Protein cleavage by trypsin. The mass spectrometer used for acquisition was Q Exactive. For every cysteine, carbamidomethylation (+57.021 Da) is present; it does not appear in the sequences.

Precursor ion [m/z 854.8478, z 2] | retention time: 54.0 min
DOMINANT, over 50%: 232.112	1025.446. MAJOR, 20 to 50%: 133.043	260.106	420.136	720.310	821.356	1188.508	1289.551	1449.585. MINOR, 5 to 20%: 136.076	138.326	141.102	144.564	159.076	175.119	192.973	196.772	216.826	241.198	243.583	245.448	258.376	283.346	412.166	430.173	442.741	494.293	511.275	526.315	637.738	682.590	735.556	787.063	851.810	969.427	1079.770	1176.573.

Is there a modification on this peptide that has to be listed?
No, there is none to report.

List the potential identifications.
  CVCTYGFTGAQCER (firm, 99%)

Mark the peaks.
ion	m/z
a1	133.043
immonium Y	136.076
internal TG	159.076
y1	175.119
a2	232.112
b2	260.106
b3	420.136
y6	720.310
y7	821.356
y9	1025.446
y10	1188.508
y11	1289.551
y12	1449.585